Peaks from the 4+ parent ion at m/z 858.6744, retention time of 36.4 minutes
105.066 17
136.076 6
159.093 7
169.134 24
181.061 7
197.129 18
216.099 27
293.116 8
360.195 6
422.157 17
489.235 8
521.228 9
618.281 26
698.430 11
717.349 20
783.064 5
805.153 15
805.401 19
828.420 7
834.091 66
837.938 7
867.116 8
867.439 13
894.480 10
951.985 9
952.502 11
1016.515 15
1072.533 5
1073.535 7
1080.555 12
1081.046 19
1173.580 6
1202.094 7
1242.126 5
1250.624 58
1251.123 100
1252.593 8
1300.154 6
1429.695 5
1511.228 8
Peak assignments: 136.076 (immonium Y) | 159.093 (immonium W) | 169.134 (int PV-CO) | 197.129 (int PV) | 216.099 (b2) | 293.116 (int YE) | 360.195 (y3) | 422.157 (int YEE) | 489.235 (int PVYE) | 521.228 (int VYEE) | 618.281 (int PVYEE) | 698.430 (y6) | 717.349 (int PVYEEV) | 834.091 (y21+++) | 837.938 (y14++) | 867.116 (y22+++) | 894.480 (y15++) | 951.985 (y16++) | 1016.515 (y17++) | 1072.533 (y9-NH3) | 1080.555 (y18++) | 1173.580 (y19++) | 1202.094 (y20++) | 1242.126 (y21-NH3++) | 1250.624 (y21++) | 1251.123 (y21++ iso1) | 1300.154 (y22++)
Best candidate: SQPVYEEVPGWQEDLSEVRNFEDLPKNAR, 0.90
Mods: none
Calculated monoisotopic mass: 3430.6430 Da
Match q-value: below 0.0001
Neutral mass: 3430.668 Da

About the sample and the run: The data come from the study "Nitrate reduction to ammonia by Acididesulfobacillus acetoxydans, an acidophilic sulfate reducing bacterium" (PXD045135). Source species: Acididesulfobacillus acetoxydans. Sample conditions: strain: DSM 29876; material: cells; medium: anoxic basal medium with glycerol and yeast extract; time: mid-exponential phase; treatment: nitrate as electron acceptor (20 mM nitrate). Digestion: trypsin. Spectra were acquired by HCD fragmentation; the instrument was Orbitrap Exploris 480.